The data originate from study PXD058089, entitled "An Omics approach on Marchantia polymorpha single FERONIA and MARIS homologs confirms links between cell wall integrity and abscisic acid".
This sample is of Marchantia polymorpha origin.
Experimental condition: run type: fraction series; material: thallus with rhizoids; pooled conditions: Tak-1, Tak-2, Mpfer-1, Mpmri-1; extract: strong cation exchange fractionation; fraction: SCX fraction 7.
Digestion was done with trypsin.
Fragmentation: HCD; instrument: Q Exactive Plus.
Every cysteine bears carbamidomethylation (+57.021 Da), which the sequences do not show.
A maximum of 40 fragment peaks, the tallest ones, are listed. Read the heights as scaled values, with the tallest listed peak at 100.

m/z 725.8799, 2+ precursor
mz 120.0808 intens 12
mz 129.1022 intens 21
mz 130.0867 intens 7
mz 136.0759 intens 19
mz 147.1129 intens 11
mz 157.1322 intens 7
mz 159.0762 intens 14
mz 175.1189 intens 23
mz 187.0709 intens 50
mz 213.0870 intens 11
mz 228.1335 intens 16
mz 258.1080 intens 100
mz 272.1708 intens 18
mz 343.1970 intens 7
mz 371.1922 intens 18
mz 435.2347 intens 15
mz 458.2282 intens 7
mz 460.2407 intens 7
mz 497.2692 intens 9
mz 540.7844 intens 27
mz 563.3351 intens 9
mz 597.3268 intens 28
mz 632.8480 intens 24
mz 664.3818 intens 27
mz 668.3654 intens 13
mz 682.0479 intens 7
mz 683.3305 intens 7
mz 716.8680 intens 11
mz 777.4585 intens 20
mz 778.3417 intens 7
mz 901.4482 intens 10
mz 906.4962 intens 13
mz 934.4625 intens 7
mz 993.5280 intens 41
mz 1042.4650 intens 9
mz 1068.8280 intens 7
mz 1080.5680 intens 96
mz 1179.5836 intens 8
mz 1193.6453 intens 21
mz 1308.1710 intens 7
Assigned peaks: y1 (175.1189); y2 (272.1708); y3 (435.2347); y4 (563.3351); y5 (664.3818); y6 (777.4585); y7 (906.4962); y8 (993.5280); y8 2+ (497.2692); y9 (1080.5680); y9 2+ (540.7844); y10 (1193.6453); y10 2+ (597.3268); y11 2+ (632.8480); y12 2+ (668.3654); b2 (187.0709); b3 (258.1080); b4 (371.1922); b5 (458.2282); b11 (1179.5836); a2 (159.0762); a4 (343.1970); precursor-H2O 2+ (716.8680); immonium Y (136.0759)
Proposed sequence: DAALSSEITKYPR
Certainty: 99%
Modified residues: none; Formula: C63H103N17O22; Theoretical neutral mass: 1449.7464 Da; Precursor error: -0.8 ppm; Backbone bonds with an ion: 12 of 12; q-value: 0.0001; Observed mass: 1449.745 Da; Residues the ladder does not order: none